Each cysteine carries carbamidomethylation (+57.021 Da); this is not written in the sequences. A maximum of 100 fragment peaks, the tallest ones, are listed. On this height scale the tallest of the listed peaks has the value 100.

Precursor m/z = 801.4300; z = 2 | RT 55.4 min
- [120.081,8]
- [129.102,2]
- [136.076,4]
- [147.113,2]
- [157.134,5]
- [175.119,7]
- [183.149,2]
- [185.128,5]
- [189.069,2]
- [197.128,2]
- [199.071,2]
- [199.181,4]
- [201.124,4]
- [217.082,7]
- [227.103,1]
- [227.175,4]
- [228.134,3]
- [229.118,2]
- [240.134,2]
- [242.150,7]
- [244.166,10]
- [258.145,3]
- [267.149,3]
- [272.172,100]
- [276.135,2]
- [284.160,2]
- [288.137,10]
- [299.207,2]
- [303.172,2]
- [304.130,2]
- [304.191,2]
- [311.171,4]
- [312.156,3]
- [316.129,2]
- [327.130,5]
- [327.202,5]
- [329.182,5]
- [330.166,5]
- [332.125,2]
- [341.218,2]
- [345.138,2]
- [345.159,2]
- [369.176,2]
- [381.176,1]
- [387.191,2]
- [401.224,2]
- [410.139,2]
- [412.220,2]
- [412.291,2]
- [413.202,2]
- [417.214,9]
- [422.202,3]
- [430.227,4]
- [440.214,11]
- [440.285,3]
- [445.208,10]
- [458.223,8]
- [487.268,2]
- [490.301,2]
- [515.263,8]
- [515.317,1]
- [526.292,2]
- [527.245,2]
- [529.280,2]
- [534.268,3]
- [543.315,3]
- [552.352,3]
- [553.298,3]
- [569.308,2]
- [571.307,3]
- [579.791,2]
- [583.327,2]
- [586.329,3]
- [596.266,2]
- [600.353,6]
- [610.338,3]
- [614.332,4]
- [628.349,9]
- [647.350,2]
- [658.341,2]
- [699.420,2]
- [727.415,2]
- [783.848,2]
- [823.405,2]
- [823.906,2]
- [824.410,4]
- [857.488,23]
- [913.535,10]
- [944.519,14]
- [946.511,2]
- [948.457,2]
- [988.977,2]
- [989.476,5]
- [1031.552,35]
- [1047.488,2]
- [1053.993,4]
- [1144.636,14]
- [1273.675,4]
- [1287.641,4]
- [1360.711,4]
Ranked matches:
- AGLSEISSPIIFDPR, 0.99
PTMs: none; Calculated mass: 1600.8461 Da; Mass error: -0.4 ppm; Matched intensity: 58%; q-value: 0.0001; From protein: Sll1563 protein (sll1563, P74273); Species: Synechocystis sp.; Measured neutral mass: 1600.845 Da; Order not shown by the fragments: A1-L3, P9-I10, F12-D13
Interpreted peaks: 120.081 [imm(F)]; 175.119 [y1]; 199.071 [int(SE-18)]; 199.181 [int(II-28)]; 201.124 [int(LS)]; 217.082 [int(SE)]; 227.175 [int(II)]; 240.134 [int(GLS-18)]; 242.150 [b3]; 258.145 [int(GLS)]; 272.172 [y2]; 311.171 [b4-18]; 312.156 [int(LSE-18)]; 329.182 [b4]; 330.166 [int(LSE)]; 387.191 [int(GLSE)]; 430.227 [a5]; 440.214 [b5-18]; 458.223 [b5]; 534.268 [y4]; 543.315 [a6]; 553.298 [b6-18]; 571.307 [b6]; 647.350 [y5]; 658.341 [b7]; 824.410 [b9-18]; 857.488 [y7]; 944.519 [y8]; 1031.552 [y9]; 1144.636 [y10]; 1273.675 [y11]; 1360.711 [y12]

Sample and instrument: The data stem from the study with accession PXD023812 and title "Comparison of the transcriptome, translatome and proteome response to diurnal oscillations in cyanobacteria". Sample origin: Synechocystis sp. PCC 6803 substr. GT-I. The sample: strain: PCC 6803 substrain GT-I; material: cells; medium: BG-11; setting: turbidostat photobioreactor, artificial day-night light regime, 7% CO2. Proteolysis: trypsin. These are HCD spectra acquired on Q Exactive HF.